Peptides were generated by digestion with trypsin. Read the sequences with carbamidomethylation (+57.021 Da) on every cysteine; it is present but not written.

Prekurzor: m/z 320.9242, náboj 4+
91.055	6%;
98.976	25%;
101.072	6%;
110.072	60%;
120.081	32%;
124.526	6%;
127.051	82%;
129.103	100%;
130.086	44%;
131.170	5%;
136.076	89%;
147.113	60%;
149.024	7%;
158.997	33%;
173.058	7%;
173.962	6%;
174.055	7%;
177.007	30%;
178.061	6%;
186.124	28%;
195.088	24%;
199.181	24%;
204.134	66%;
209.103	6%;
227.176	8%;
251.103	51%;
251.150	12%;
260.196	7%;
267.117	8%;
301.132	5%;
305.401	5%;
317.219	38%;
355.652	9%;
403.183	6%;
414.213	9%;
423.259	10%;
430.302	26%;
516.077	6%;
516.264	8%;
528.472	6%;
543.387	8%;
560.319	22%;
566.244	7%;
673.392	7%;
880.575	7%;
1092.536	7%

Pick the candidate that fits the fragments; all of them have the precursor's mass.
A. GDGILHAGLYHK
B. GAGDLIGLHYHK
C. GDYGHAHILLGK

The answer is C.

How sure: 99%
Assigned peaks: {"immonium H": 110.072, "y1-H2O": 129.103, "y1-NH3": 130.086, "immonium Y": 136.076, "y1": 147.113, "b2": 173.058, "y2-H2O": 186.124, "y2": 204.134, "y3": 317.219, "internal-GHAH": 403.183, "y4": 430.302, "y5": 543.387}